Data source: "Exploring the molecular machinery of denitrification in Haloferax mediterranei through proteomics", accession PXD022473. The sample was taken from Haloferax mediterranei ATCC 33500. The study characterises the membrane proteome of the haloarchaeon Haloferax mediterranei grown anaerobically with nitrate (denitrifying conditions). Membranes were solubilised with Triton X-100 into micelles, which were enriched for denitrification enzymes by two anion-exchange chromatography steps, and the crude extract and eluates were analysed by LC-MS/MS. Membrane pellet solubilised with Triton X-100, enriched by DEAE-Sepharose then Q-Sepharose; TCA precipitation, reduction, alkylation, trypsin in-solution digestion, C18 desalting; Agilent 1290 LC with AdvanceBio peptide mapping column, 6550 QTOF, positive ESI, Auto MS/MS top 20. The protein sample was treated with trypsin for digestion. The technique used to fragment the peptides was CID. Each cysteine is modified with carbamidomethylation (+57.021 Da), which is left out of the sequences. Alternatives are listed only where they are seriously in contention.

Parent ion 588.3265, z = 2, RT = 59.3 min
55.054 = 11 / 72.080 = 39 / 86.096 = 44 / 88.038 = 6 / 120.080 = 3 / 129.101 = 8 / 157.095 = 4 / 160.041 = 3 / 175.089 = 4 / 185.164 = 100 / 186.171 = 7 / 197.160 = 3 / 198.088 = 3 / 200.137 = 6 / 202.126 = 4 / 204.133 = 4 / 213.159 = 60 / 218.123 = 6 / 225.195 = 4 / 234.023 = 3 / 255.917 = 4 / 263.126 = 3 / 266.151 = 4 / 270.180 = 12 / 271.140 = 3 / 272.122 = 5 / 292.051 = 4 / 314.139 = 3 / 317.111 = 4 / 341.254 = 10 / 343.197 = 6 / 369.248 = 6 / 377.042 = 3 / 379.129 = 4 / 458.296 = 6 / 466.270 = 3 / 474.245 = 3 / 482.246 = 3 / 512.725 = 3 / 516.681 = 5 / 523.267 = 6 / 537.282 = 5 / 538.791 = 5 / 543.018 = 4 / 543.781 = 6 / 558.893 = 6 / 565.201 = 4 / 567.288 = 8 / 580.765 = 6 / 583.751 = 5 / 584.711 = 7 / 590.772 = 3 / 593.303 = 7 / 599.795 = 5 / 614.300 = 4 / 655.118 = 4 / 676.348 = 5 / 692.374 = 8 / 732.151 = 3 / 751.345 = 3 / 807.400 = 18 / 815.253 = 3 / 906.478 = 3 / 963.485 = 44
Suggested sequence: VIGVDVNGFGAK
Confidence: 99%
Calculated mass: 1174.6346 Da
Precursor error: +3.3 ppm
Intensity explained: 65%
Bonds covered: 6 of 11
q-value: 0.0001
Protein match: Uncharacterized protein (HFX_0389, I3R1L5)
Organism: Haloferax mediterranei
Assignments: imm. V at 72.080, imm. L/I at 86.096, imm. D at 88.038, imm. F at 120.080, y1-18 at 129.101, a2 at 185.164, b2 at 213.159, b3 at 270.180, int(VNG) at 271.140, int(GVD) at 272.122, a4 at 341.254, b4 at 369.248, b5-18 at 466.270, y10(2+) at 482.246, y11(2+) at 538.791, y6 at 593.303, y7 at 692.374, y8 at 807.400, y9 at 906.478, y10 at 963.485